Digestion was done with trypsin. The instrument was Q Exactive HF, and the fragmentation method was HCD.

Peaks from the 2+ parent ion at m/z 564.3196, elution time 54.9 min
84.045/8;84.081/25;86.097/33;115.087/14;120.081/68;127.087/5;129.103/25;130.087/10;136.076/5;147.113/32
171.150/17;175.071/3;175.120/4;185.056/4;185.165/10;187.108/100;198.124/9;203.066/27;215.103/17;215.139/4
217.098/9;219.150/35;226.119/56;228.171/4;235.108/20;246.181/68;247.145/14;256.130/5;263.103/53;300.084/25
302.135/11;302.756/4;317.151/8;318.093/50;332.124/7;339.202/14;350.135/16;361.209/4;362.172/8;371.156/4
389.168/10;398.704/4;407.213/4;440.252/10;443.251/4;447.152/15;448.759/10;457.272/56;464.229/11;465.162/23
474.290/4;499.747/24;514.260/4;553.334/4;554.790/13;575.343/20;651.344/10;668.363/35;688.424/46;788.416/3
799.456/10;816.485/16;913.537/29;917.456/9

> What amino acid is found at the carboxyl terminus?
Lysine, symbol K.

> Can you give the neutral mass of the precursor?
Computed: 1126.625 Da. Method: (m/z − 1.00728) × 2.

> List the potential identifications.
DVPQLTLDVK, probability 99%

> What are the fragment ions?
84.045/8 imm Q-NH3;84.081/25 imm K-NH3;86.097/33 imm L/I;115.087/14 ?;120.081/68 ?;127.087/5 ?;129.103/25 y1-H2O;130.087/10 y1-NH3;136.076/5 ?;147.113/32 y1
171.150/17 ?;175.071/3 ?;175.120/4 ?;185.056/4 ?;185.165/10 ?;187.108/100 a2;198.124/9 ?;203.066/27 ?;215.103/17 b2;215.139/4 ?
217.098/9 ?;219.150/35 ?;226.119/56 ?;228.171/4 y2-H2O;235.108/20 ?;246.181/68 y2;247.145/14 ?;256.130/5 ?;263.103/53 ?;300.084/25 ?
302.135/11 ?;302.756/4 ?;317.151/8 ?;318.093/50 ?;332.124/7 ?;339.202/14 int. PQL;350.135/16 ?;361.209/4 y3;362.172/8 ?;371.156/4 ?
389.168/10 ?;398.704/4 ?;407.213/4 ?;440.252/10 int. PQLT;443.251/4 int. LTLD;447.152/15 ?;448.759/10 y8-NH3²⁺;457.272/56 y8²⁺;464.229/11 ?;465.162/23 ?
474.290/4 y4;499.747/24 ?;514.260/4 ?;553.334/4 int. PQLTL;554.790/13 ?;575.343/20 y5;651.344/10 ?;668.363/35 int. PQLTLD;688.424/46 y6;788.416/3 ?
799.456/10 y7-NH3;816.485/16 y7;913.537/29 y8;917.456/9 ?

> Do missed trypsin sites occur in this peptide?
None.

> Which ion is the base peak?
mz=187.108; ion=a2; description=the first 2 residues (DV), charge 1+, minus CO

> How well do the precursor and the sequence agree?
Error in ppm: +1.1 (calculated m/z 564.3190).

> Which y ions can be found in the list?
y1, y2, y3, y4, y5, y6, y7 and y8.